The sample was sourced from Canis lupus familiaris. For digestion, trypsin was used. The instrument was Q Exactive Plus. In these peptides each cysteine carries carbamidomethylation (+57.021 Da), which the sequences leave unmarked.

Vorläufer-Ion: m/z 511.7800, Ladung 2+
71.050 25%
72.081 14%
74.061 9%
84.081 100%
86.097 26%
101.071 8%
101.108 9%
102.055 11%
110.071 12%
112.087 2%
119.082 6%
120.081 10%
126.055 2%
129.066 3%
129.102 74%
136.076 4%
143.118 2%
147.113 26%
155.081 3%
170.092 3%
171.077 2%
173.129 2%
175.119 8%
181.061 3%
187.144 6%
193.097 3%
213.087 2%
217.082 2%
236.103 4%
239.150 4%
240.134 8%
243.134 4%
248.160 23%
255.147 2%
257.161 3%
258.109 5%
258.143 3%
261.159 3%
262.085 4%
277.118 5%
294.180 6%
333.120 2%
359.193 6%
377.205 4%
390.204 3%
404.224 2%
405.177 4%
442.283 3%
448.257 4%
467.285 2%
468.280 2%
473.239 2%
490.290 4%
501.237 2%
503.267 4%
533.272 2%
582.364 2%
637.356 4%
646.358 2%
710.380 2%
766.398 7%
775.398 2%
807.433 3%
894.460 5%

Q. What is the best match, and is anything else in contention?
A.
#1 KQEFLETK - 99%

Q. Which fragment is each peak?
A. immonium K-NH3 84.081, y1-H2O 129.102, y1 147.113, immonium L/I 86.097, y2 248.160, immonium E 102.055, immonium F 120.081, immonium T 74.061, a1 101.108, b2-NH3 240.134, immonium Q 101.071, y6 766.398, y3-H2O 359.193, y7 894.460, b2-H2O 239.150, y4 490.290, int. QEF 405.177, y5 637.356, y3 377.205, precursor-NH3++ 503.267, int. EFL 390.204, b2 257.161, b5 646.358, b4 533.272, b6 775.398

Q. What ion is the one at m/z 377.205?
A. The peak at m/z 377.205 is y3: the last 3 residues (ETK), charge 1+.

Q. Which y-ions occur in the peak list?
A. y1, y2, y3, y4, y5, y6 and y7.

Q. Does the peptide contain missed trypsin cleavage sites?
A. 1, after K1.